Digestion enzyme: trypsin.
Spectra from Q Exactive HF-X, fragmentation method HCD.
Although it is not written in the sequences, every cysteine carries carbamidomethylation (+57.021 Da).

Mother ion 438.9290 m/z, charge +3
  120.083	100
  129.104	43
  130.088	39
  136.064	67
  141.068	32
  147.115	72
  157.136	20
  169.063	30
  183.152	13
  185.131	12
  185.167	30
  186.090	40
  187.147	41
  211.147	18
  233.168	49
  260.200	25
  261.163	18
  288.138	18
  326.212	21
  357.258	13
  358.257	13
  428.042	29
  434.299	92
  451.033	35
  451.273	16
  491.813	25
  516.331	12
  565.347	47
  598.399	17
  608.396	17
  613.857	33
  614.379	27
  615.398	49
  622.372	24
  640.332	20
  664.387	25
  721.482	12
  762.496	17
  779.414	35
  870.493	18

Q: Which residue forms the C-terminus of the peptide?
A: Lysine, symbol K.

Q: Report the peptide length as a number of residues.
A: Length: 12 residues.

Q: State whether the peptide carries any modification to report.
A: No, there is none to report.

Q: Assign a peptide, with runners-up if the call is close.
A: ANFDLRPAGIIK - near certain, 99%

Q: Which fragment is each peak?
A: y1 at 147.115; y2 at 260.200; y3^2 at 187.147; y6 at 598.399; y8^2 at 434.299; y9^2 at 491.813; y10^2 at 565.347; y11^2 at 622.372; b2 at 186.090; y1-18 at 129.104; y1-17 at 130.088; y11-17^2 at 613.857; b2-17 at 169.063; immonium F at 120.083

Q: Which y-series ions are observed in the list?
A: y1, y2, y3, y6, y8, y9, y10 and y11.

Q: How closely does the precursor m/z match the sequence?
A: Compared with the calculated m/z (438.9225), the error amounts to +14.9 ppm.